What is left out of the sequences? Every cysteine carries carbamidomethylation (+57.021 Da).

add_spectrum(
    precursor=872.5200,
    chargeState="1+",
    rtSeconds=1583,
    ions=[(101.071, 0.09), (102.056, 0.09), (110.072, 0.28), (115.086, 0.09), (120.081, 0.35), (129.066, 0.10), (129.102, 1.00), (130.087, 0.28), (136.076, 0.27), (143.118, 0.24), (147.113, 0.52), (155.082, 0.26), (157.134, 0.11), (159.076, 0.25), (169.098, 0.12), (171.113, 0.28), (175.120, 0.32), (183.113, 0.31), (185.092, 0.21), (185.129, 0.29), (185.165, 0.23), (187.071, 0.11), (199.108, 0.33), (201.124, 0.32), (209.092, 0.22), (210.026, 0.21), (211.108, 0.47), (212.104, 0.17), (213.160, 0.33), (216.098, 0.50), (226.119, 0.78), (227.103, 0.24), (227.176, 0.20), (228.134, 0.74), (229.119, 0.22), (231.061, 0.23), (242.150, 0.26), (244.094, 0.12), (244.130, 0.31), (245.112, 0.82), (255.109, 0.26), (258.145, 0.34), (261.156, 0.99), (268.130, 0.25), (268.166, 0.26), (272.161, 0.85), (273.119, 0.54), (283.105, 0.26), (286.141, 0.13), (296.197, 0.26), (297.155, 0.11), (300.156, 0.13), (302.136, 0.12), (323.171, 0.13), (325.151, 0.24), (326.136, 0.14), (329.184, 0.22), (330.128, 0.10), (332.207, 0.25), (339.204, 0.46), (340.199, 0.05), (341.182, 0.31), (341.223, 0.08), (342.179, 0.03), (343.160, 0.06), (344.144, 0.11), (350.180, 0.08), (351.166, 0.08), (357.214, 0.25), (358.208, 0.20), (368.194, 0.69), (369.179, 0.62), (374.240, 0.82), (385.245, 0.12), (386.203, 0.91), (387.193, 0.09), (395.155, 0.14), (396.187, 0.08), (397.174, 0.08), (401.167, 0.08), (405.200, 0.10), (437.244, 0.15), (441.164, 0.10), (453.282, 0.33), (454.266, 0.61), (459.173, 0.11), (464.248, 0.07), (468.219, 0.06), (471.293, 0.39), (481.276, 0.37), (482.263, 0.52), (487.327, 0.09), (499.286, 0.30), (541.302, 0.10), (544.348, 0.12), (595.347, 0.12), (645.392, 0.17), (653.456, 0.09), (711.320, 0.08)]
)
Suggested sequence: LNTGILNK
Confidence: high, 99%
PTMs: none; Calculated mass: 871.5127 Da; Precursor error: +0.0 ppm; Backbone bonds with an ion: 6 of 7; Species: Mus musculus; Observed mass: 871.513 Da
Peak assignments: y1-H2O at 129.102, y1 at 147.113, b2 at 228.134, internal NTG-H2O at 255.109, y2 at 261.156, internal TGI at 272.161, internal NTG at 273.119, b3 at 329.184, a4 at 358.208, b4-H2O at 368.194, b4-NH3 at 369.179, y3 at 374.240, internal TGIL at 385.245, b4 at 386.203, a5 at 471.293, b5-H2O at 481.276, b5-NH3 at 482.263, y4 at 487.327, b5 at 499.286, y5 at 544.348, b6-NH3 at 595.347, y6 at 645.392

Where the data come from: Species of origin: Mus musculus. The enzyme used for digestion was trypsin. Which instrument? Q Exactive HF.